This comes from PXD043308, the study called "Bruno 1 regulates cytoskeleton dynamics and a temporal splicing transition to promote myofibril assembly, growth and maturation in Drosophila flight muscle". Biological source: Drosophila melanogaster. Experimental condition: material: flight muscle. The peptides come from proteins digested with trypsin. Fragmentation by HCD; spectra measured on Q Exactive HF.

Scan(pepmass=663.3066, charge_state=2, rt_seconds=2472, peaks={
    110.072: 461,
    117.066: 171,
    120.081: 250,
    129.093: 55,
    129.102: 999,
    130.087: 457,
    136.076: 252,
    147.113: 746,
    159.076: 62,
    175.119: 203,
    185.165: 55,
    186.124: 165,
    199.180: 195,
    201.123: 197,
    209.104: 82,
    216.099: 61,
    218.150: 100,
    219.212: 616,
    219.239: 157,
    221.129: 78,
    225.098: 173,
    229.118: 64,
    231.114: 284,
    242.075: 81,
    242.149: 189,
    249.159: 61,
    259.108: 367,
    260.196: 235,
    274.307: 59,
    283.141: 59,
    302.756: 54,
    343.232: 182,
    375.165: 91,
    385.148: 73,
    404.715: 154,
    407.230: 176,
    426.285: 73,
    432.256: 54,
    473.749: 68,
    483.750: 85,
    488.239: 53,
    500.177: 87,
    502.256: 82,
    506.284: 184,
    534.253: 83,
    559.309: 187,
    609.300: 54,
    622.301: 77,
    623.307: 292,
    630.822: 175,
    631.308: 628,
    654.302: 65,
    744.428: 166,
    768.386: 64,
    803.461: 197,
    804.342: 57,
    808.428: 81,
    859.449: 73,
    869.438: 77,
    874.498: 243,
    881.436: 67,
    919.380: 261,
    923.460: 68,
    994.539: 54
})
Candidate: [-17.0265]-QFGSDGKTDM[+15.9949]LK, 99%
Modifications: cyclisation to pyroglutamate on the N-terminus and oxidation on M10
Chemical formula: C56H88N14O21S
Calculated mass: 1324.5969 Da
Bond coverage: 8 of 11
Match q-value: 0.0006
Protein match: ATP synthase-coupling factor 6, mitochondrial (ATPsynCF6, Q24407)
Residues: 76-87
Precursor neutral mass: 1324.599 Da
Explained peaks:
imm(F): 120.081
y1-H2O: 129.102
y1-NH3: 130.087
y1: 147.113
a2: 231.114
b2: 259.108
y2: 260.196
y3-CH4SO: 343.232
b4-H2O: 385.148
y7++: 404.715
y3: 407.230
b5-H2O: 500.177
y10-CH4SO++: 502.256
y10++: 534.253
y5-CH4SO: 559.309
y5: 623.307
prec-CH4SO++: 631.308
prec-H2O++: 654.302
y7-CH4SO: 744.428
b8: 804.342
y7: 808.428
y8-CH4SO: 859.449
b9: 919.380
y8: 923.460